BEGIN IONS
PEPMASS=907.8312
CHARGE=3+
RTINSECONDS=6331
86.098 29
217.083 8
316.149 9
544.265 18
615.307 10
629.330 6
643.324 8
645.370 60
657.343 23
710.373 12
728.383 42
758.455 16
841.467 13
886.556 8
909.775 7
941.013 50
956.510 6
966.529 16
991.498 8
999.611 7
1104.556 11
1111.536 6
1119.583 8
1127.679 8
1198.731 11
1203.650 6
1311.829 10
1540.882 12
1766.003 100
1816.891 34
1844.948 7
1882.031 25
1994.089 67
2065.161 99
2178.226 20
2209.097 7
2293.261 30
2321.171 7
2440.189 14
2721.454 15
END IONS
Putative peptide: TDVLDLAIDPQGGDIAQLKLPLYPR - 0.99
Molecular formula: C123H201N31O38 | Error: -1.1 ppm | Bonds covered: 15 of 24 | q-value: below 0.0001 | From protein: Membrane protein insertase YidC (yidC, C3K1G2) | Protein positions: 87-111 | Observed mass: 2720.472 Da
Ion assignments: 645.370 [y5]; 758.455 [y6]; 886.556 [y7]; 1127.679 [y9]; 1198.731 [y10]; 1311.829 [y11]; 1540.882 [y14]; 1766.003 [y16]; 941.013 [y17 2+]; 1994.089 [y18]; 2065.161 [y19]; 2178.226 [y20]; 2293.261 [y21]; 1203.650 [y22 2+]; 217.083 [b2]; 316.149 [b3]; 544.265 [b5]; 657.343 [b6]; 728.383 [b7]; 841.467 [b8]; 956.510 [b9]; 710.373 [b7-H2O]; 86.098 [imm L/I]

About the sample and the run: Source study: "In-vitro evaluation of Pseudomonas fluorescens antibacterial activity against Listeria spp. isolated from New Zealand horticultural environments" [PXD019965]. Taxonomy: Pseudomonas fluorescens. Cultures grown 24 h in BHI broth, pelleted; whole-cell lysates urea-denatured, cysteines alkylated with iodoacetamide, trypsin digested; nanoLC-MS/MS on TripleTOF 6600 with information-dependent acquisition, ProteinPilot search against UniProt P. fluorescens. The sample was digested using trypsin. The mass spectrometer was TripleTOF 6600.